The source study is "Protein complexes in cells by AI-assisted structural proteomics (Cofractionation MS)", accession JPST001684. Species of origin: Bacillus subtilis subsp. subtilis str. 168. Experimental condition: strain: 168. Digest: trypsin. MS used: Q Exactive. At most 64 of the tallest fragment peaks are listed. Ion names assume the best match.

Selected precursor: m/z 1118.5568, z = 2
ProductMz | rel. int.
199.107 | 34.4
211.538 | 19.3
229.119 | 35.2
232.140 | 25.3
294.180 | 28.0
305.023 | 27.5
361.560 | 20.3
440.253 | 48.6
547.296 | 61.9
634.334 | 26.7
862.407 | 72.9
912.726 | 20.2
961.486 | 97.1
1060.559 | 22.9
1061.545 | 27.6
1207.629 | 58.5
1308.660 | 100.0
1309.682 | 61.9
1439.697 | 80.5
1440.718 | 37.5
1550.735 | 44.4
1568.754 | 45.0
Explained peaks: 232.140 is y2, 547.296 is y5, 634.334 is y6, 862.407 is y8, 961.486 is y9, 1060.559 is y10, 1207.629 is y11, 1308.660 is y12, 1439.697 is y13, 229.119 is b2, 1550.735 is y14-NH3, 199.107 is internal PT, 440.253 is internal PTLQ
Peptide candidates: {"IDEPTLQMTFVVNNSPFAGR": "99%"}
Calculated mass: 2235.0994 Da
Precursor mass error: -0.2 ppm
Explained intensity: 71%
Measured neutral mass: 2235.099 Da
Order not shown by the fragments: I1-D2, E3-Q7, P16-A18, G19-R20